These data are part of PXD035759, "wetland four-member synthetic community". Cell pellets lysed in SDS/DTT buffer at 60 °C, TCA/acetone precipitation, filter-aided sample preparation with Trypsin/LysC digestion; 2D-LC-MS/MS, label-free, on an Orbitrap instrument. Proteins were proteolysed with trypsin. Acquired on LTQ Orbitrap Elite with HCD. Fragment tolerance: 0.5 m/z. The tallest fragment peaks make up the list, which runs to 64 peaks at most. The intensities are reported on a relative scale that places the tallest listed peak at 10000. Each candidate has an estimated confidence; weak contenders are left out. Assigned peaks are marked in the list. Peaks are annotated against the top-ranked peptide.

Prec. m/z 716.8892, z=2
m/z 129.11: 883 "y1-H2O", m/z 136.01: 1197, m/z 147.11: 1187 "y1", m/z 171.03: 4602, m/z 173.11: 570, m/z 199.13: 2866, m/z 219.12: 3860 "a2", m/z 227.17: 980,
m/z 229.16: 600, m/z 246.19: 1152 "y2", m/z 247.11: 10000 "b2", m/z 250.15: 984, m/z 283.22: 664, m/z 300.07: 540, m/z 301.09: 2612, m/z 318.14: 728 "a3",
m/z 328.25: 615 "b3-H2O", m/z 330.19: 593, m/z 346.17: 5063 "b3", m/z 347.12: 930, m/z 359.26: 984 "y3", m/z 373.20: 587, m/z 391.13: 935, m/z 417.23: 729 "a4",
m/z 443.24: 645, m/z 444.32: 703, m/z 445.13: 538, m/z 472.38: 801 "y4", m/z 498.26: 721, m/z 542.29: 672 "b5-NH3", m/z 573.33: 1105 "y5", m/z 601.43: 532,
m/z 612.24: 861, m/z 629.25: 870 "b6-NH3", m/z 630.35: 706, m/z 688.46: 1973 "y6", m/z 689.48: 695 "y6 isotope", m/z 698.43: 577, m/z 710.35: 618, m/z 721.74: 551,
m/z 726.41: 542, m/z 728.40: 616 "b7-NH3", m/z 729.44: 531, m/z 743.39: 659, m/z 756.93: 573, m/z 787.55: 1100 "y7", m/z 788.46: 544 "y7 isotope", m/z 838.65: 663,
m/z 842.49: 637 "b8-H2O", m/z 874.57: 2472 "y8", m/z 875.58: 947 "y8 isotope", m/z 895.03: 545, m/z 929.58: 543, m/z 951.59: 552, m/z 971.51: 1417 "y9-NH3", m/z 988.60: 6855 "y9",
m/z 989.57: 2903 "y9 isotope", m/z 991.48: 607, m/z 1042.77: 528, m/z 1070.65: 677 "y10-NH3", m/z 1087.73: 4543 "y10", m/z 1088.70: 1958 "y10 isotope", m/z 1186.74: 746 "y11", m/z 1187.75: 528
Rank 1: N[Deamidated]MVVNSVDTLLVK
Reliability: near certain, 98%
PTMs: deamidation on N1
Molecular formula: C62H109N15O21S
Precursor error: -0.3 ppm
Explained intensity: 64%
Bonds covered: 11 of 12
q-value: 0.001
Protein match: Aldehyde-alcohol dehydrogenase (Ccel_3198, B8I0G2)
Taxon: Ruminiclostridium cellulolyticum
Order not fixed by the main ion series: N1-M2